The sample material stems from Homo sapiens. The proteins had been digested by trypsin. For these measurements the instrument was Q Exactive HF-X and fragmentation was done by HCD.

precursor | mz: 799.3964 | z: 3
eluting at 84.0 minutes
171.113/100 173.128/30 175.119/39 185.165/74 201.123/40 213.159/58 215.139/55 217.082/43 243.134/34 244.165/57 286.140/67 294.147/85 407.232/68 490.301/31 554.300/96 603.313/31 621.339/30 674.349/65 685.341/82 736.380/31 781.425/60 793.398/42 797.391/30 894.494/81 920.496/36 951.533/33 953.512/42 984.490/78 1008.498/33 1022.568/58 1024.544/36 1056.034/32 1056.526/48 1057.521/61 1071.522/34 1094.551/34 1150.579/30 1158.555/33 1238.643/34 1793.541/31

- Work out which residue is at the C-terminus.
  The residue is lysine (K).

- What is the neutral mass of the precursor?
  Taking the proton mass 1.00728 off the m/z and then multiplying by 3 gives 2395.167 Da.

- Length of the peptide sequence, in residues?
  The peptide is 22 residues long.

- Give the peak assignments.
  171.113 is b2 | 215.139 is int EL-CO | 217.082 is int TD | 243.134 is int EL | 286.140 is b3 | 294.147 is y2 | 407.232 is y3 | 490.301 is y4-CH4SO | 554.300 is y4 | 621.339 is y5-CH4SO | 685.341 is y5 | 781.425 is b7 | 793.398 is precursor-H2O+++ | 920.496 is y8-CH4SO | 951.533 is b9 | 984.490 is y8 | 1022.568 is b10 | 1056.034 is y19++ | 1071.522 is y9 | 1094.551 is y10-CH4SO | 1158.555 is y10 | 1238.643 is b12

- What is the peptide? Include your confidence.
  GLDPERIIGATDSSGELMFLM(+15.99)K
Certainty: 99%

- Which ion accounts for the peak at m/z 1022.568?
  Identity of m/z 1022.568: b10 - the first 10 residues (GLDPERIIGA), charge 1+.